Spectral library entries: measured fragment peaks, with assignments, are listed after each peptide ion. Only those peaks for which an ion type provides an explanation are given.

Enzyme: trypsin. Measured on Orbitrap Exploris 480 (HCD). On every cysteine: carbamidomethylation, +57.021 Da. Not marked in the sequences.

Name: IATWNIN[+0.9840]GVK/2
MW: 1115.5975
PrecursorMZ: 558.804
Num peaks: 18
129.1021 999 y1-H2O
130.0863 251 y1-NH3
147.1127 556 y1
157.1333 795 a2
159.0914 726 imm W
185.1285 878 b2
268.1640 94 b3-H2O
286.1751 155 b3
303.2029 269 y3
418.2293 598 y4
493.2609 180 y9-H2O++
531.3159 265 y5
549.8001 91 prec-H2O++
645.3564 858 y6
831.4349 528 y7
932.4822 936 y8
985.5070 125 y9-H2O
1003.5189 596 y9
How sure: 0.99

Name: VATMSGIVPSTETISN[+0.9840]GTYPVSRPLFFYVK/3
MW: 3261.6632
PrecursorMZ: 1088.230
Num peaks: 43
104.0526 23 imm M
143.1178 54 a2
147.1125 34 y1
171.1124 156 b2
254.1492 133 b3-H2O
258.1444 61 int SGI
272.1596 246 b3
320.1249 32 int TMS
385.1891 47 b4-H2O
389.1866 38 int MSGI
391.1646 23 int ATMS
403.2015 24 b4
409.2447 33 y3
415.1806 53 int PSTE
462.2350 56 a5
472.2201 114 b5-H2O
490.2322 73 b5
516.2307 53 int PSTET
529.2339 81 b6-H2O
547.2533 88 b6
556.3100 47 y4
629.3106 56 int PSTETI
642.3261 216 b7-H2O
660.3364 181 b7
703.3777 30 y5
741.3947 182 b8-H2O
759.4086 88 b8
837.4523 37 y14++
938.4869 31 y16++
1156.6346 43 y9
1243.6349 31 y22-H2O++
1252.6370 573 y22++
1253.1377 999 y22++ iso1
1302.1749 172 y23++
1302.6737 307 y23++ iso1
1352.7731 101 y11
1358.7225 23 y24++
1387.2212 68 y25++
1430.7357 65 y26++
1431.2445 156 y26++ iso1
1673.9177 227 y14
1788.9507 58 y15
1875.9723 78 y16
How sure: 0.98